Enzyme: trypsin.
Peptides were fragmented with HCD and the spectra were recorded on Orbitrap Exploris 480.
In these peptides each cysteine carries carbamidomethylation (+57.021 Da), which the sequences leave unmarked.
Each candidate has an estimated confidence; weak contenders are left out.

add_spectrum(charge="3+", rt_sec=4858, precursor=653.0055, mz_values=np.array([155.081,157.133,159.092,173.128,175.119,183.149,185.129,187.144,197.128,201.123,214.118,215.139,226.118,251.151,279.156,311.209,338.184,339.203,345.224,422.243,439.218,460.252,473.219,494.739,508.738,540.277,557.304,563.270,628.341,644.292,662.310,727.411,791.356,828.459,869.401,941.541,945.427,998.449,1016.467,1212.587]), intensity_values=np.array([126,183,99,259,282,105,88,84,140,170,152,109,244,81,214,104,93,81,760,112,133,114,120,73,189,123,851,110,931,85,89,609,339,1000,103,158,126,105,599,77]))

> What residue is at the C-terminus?
Arginine, symbol R.

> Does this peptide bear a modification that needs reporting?
Affirmative: deamidation on N2.

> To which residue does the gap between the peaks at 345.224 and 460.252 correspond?
Difference 115.028, in line with aspartate (D) (residue mass 115.027).

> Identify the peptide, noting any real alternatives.
FN[Deamidated]GKDVEPGAITVAPDGIR
Estimated probability: 95%

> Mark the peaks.
  155.081 int PG
  157.133 int AI-CO
  173.128 int TV-CO
  175.119 y1
  185.129 int AI
  187.144 int IT-CO
  197.128 int IT-H2O
  201.123 int TV
  215.139 int IT
  226.118 int PGA
  279.156 y5++
  339.203 int PGAI
  345.224 y3
  460.252 y4
  473.219 b9++
  508.738 b10++
  540.277 y5-NH3
  557.304 y5
  628.341 y6
  662.310 b6
  727.411 y7
  791.356 b7
  828.459 y8
  941.541 y9
  945.427 b9
  998.449 b10-H2O
  1016.467 b10
  1212.587 b12-H2O

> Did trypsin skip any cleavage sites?
The count is 1, after K4.

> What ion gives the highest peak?
You are looking at y8 at m/z 828.459, which corresponds to the last 8 residues (TVAPDGIR), charge 1+.